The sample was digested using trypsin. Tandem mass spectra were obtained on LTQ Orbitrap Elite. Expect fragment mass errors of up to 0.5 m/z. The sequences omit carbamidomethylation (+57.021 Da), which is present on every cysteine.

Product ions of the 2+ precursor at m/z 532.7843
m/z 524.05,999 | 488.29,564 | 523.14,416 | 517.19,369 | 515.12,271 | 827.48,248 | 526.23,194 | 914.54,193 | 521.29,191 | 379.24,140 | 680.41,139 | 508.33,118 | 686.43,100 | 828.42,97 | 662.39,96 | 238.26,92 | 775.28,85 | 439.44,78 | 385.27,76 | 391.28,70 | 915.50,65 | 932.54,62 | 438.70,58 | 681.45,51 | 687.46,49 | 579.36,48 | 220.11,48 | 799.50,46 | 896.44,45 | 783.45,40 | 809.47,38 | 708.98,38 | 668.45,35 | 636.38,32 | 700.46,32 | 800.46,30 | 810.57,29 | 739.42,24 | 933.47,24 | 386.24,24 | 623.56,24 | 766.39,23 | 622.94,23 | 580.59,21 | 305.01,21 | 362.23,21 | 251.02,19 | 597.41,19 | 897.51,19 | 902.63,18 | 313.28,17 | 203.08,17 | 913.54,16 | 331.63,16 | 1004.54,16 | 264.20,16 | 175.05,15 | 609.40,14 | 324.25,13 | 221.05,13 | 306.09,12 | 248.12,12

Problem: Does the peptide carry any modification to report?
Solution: Yes, the following: a heavy SILAC label on R1 and a SILAC label on K9.

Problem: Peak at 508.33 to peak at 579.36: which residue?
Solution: The gap equals 71.03 and corresponds to alanine (A), which has a residue mass of 71.04.

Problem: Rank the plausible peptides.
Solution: R(+6.02)TDEATFSK(+4.03)
Estimated confidence: 99%
Next best: none

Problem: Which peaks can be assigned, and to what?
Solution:
mz,ion
238.26,y2
264.20,b2
362.23,b3-NH3
379.24,b3
385.27,y3
386.24,y3 13C
508.33,b4
524.05,precursor-H2O++
579.36,b5
662.39,b6-H2O
668.45,y6-H2O
680.41,b6
681.45,b6 13C
686.43,y6
687.46,y6 13C
783.45,y7-H2O
799.50,a7
809.47,b7-H2O
827.48,b7
828.42,b7 13C
896.44,b8-H2O
914.54,b8
915.50,b8 13C

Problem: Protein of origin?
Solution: Acylglycerol kinase, mitochondrial (AGK, Q53H12), residues 138 to 146.